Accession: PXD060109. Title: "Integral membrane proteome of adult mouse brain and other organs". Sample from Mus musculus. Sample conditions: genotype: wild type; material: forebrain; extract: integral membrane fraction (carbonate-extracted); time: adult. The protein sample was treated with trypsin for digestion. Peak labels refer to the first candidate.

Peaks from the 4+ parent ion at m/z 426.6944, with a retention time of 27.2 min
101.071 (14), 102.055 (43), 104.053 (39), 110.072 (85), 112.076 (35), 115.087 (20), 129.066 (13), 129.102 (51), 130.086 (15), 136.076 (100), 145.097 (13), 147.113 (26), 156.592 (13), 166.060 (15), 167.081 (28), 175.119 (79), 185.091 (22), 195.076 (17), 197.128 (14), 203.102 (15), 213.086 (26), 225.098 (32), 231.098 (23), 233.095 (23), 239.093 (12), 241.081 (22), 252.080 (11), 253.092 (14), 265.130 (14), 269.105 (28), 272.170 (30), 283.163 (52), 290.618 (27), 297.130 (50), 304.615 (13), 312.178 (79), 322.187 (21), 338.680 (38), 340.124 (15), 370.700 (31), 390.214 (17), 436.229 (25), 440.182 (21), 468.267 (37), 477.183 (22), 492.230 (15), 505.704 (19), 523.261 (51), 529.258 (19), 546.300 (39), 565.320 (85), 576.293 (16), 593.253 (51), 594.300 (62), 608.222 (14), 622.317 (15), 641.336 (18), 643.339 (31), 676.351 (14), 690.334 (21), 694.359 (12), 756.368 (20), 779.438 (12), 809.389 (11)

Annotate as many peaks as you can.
[(175.119, "y1 +R"), (312.178, "y2 +H"), (156.592, "y2(2+)"), (468.267, "y3 +K[Formyl]"), (565.320, "y4 +P"), (283.163, "y4(2+)"), (694.359, "y5 +E"), (809.389, "y6 +D"), (492.230, "y8(2+) +SS"), (269.105, "b2 +MH"), (608.222, "b5 +DSH"), (304.615, "b5(2+)"), (505.704, "b9(2+)"), (676.351, "y5-18"), (338.680, "y5-18(2+)"), (340.124, "int. HDS"), (477.183, "int. HDSH"), (102.055, "immonium E"), (104.053, "immonium M"), (110.072, "immonium H")]

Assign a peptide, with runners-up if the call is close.
MHDSHLSSDEPK[Formyl]HR
Reliability: 90%

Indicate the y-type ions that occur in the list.
y1, y2, y3, y4, y5, y6 and y8.

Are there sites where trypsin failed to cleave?
None.

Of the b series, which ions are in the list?
b2, b5 and b9.

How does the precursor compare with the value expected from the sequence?
Theory gives m/z 426.6943; the error is then +0.2 ppm.